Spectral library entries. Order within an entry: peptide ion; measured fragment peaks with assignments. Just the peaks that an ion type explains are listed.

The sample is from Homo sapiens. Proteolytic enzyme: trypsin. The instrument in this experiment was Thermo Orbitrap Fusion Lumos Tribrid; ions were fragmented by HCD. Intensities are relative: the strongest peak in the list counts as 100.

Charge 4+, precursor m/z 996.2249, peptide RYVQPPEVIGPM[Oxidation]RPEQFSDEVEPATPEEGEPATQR
120.081: 6.0 Imm-F
141.102: 17.1 int(PA-CO)
169.097: 28.3 int(PA)
175.119: 10.4 y1
199.107: 13.8 int(TP)
227.102: 17.3 int(PE)
252.134: 9.4 int(PAT-H2O)
270.144: 23.4 int(PAT)
303.179: 5.2 y2
356.145: 7.0 int(PEE)
404.227: 8.0 y3
475.262: 5.9 y4
485.257: 7.5 b8(2+)
542.209: 5.8 int(PEEGE)
547.298: 20.6 b4
555.286: 12.0 y5-NH3
557.262: 18.9 y10(2+)
572.315: 81.5 y5
607.785: 6.6 y11(2+)
691.829: 6.7 y13(2+)
758.379: 39.7 y7
869.417: 6.1 y8-H2O
870.441: 25.0 b7
883.443: 6.6 b15(2+)
887.421: 34.3 y8
941.524: 9.1 a8
947.474: 6.1 b16(2+)
969.514: 17.5 b8
1016.470: 20.7 y9
1113.515: 100.0 y10
1122.046: 15.2 b19(2+)
1139.633: 6.8 b10
1186.570: 10.9 b20(2+)
1187.071: 22.8 b20(2+) M+1
1214.570: 7.1 y11
1285.587: 5.6 y12
1300.612: 8.8 b22(2+)
1301.125: 21.4 b22(2+) M+1
1382.656: 26.9 y13
Match probability: 0.99